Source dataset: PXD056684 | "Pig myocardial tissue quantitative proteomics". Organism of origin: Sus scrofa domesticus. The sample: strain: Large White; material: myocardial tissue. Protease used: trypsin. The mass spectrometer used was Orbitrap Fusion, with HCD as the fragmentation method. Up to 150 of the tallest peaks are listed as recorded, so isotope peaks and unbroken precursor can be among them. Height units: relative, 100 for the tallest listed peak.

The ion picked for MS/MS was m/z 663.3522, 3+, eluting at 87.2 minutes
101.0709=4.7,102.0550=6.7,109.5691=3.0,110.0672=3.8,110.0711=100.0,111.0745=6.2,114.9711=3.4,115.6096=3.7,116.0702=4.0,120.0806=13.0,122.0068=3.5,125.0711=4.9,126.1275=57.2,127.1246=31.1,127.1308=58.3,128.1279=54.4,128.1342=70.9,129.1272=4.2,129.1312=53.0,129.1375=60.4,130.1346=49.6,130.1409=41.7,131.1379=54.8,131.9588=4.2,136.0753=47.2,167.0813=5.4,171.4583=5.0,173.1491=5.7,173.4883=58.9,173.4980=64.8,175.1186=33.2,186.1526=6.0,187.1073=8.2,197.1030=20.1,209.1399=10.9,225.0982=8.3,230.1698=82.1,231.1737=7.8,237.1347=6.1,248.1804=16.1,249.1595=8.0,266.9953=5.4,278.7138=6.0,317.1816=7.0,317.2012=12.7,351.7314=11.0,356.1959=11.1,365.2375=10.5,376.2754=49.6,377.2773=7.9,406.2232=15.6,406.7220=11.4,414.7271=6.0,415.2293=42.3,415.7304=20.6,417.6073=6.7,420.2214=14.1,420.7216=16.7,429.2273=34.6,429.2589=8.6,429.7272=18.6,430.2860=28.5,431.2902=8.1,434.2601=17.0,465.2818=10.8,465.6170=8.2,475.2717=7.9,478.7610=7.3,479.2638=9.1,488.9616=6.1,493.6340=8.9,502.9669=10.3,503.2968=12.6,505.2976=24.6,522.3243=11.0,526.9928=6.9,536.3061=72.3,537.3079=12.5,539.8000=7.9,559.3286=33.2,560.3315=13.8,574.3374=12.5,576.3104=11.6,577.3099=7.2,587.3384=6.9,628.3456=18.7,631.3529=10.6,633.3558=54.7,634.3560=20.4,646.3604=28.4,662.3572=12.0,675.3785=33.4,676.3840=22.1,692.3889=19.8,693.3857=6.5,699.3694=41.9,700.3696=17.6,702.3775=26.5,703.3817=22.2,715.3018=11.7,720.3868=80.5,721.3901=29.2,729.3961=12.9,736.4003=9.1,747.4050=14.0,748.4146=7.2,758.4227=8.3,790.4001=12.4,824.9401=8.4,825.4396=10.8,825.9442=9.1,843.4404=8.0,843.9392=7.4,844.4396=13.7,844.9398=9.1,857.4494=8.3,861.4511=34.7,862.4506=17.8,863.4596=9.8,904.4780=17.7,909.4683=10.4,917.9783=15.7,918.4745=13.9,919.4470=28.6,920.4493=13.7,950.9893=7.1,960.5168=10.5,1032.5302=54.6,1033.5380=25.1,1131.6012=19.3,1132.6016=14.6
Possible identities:
  [TMT6plex]-GFAQSHVLEDVSQSVR (confidence 0.99)
PTMs: a TMT 6/10/11-plex tag on the N-terminus
Molecular formula: C83[13C]4H139N24[15N]O28
Calculated mass: 1987.0326 Da
Mass error: +1.1 ppm
Bonds covered: 11 of 15
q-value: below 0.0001
Precursor neutral mass: 1987.035 Da
Order not fixed by the main ion series: G1-F2, S12-V15
Peak identities: 101.0709: Imm-Q | 102.0550: Imm-E | 110.0711: Imm-H | 111.0745: Imm-H M+1 | 120.0806: Imm-F | 126.1275: reporter | 127.1246: reporter | 127.1308: reporter | 128.1279: reporter | 128.1342: reporter | 129.1272: reporter | 129.1312: reporter | 129.1375: reporter | 130.1346: reporter | 130.1409: reporter | 131.1379: reporter | 175.1186: y(1) | 230.1698: whole tag | 231.1737: whole tag M+1 | 420.2214: b(6)-H2O++ | 429.2273: b(6)++ | 429.7272: b(6)++ M+1 | 434.2601: b(2) | 478.7610: b(7)++ | 479.2638: internal-HVLE | 505.2976: b(3) | 576.3104: y(5) | 577.3099: y(5) M+1 | 633.3558: b(4) | 634.3560: b(4) M+1 | 675.3785: y(6) | 676.3840: y(6) M+1 | 692.3889: a(5) | 693.3857: a(5) M+1 | 702.3775: b(5)-H2O | 703.3817: b(5)-H2O M+1 | 720.3868: b(5) | 721.3901: b(5) M+1 | 790.4001: y(7) | 857.4494: b(6) | 919.4470: y(8) | 920.4493: y(8) M+1 | 1032.5302: y(9) | 1033.5380: y(9) M+1 | 1131.6012: y(10) | 1132.6016: y(10) M+1